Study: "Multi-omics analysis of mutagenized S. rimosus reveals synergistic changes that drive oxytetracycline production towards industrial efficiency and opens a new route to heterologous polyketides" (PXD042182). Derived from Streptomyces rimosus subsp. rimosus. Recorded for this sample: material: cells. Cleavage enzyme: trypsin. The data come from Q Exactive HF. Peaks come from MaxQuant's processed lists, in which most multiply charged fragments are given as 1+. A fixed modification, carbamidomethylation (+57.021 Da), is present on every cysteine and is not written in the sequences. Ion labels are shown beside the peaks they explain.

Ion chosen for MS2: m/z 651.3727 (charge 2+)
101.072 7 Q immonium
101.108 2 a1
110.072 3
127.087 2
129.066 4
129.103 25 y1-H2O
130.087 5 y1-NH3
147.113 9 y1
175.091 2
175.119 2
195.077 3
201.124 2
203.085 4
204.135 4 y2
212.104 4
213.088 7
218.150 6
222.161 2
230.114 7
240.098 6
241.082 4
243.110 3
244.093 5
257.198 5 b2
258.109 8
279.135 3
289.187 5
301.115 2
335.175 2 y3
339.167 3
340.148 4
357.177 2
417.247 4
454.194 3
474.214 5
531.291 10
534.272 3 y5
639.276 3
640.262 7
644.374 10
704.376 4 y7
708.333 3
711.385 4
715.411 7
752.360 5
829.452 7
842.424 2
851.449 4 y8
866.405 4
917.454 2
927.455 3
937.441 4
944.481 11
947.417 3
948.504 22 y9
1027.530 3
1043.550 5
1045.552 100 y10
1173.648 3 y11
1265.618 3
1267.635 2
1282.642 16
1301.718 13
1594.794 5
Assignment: KKPPFGIAQMGK - 99%
Molecular formula: C60H100N16O14S
Monoisotopic mass: 1300.7326 Da
Explained intensity: 45%
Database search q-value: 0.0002
Organism: Streptomyces rimosus
Order not fixed by the main ion series: G6-I7, A8-Q9